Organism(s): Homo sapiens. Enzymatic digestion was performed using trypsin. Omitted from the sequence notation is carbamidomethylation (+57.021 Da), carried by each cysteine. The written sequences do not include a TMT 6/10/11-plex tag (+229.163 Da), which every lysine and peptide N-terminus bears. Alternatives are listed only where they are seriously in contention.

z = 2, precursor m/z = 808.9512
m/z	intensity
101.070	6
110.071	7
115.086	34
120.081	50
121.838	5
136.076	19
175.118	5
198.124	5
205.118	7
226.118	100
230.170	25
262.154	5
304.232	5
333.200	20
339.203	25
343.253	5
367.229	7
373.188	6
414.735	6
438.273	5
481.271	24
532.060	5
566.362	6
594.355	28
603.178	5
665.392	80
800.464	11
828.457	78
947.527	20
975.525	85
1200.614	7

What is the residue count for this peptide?
Residues: 12.

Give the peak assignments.
205.12 -> y2 +SV, 367.23 -> b1 +H, 481.27 -> b2 +N, 594.36 -> b3 +I, 665.39 -> b4 +A, 828.46 -> b5 +Y, 975.53 -> b6 +F, 566.36 -> a3, 800.46 -> a5, 947.53 -> a6, 198.12 -> PQ-CO internal, 226.12 -> PQ internal, 339.20 -> PQI internal, 373.19 -> FPQ internal, 438.27 -> PQIV internal, 101.07 -> immonium Q, 110.07 -> immonium H, 120.08 -> immonium F, 136.08 -> immonium Y, 230.17 -> intact tag

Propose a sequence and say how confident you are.
- HNIAYFPQIVSV | 99%